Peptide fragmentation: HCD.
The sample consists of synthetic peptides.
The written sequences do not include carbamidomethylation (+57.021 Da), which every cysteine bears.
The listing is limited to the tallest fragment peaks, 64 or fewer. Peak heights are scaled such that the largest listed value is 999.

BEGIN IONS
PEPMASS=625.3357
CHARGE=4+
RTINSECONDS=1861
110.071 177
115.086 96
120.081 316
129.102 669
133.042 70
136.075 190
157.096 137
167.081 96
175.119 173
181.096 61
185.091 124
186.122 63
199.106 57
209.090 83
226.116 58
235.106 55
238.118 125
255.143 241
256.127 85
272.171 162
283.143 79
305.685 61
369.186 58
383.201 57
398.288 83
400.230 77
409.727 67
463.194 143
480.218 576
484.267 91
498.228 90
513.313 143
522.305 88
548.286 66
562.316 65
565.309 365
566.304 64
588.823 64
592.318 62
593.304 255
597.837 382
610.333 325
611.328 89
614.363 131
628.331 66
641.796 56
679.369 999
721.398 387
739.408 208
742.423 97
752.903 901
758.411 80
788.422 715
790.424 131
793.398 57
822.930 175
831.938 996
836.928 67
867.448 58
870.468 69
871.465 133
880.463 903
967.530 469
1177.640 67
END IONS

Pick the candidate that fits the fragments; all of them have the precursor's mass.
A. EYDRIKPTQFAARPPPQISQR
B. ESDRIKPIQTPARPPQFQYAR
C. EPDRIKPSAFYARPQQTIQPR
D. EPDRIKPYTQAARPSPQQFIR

Choice C, EPDRIKPSAFYARPQQTIQPR. How many b and y ions match? 4 for A, 2 for B, 18 for C and 6 for D.

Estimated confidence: 0.99
Fragment ions: 679.369 = y11 2+; 831.938 = y14 2+; 880.463 = y15 2+; 752.903 = y12 2+; 788.422 = y13 2+; 480.218 = b4-H2O; 967.530 = y8; 721.398 = b6-H2O; 597.837 = y10 2+; 120.081 = Imm-F; 593.304 = b5-H2O; 255.143 = y2-NH3; 739.408 = b6; 136.075 = Imm-Y; 822.930 = y14-H2O 2+; 175.119 = y1; 272.171 = y2; 513.313 = y4; 157.096 = internal-PS-CO; 871.465 = y15-H2O 2+; 614.363 = y5; 790.424 = y20 3+; 238.118 = internal-PSA-H2O; 185.091 = internal-PS; 742.423 = y6; 167.081 = internal-PS-H2O; 484.267 = y8 2+; 498.228 = b4; 256.127 = internal-PSA; 209.090 = b2-H2O; 398.288 = internal-RIK; 400.230 = y3; 409.727 = b7-H2O 2+; 1177.640 = y10-NH3; 562.316 = y9 2+; 369.186 = internal-PDR; 226.116 = internal-PQ; 199.106 = a2; 383.201 = y3-NH3; 235.106 = internal-YA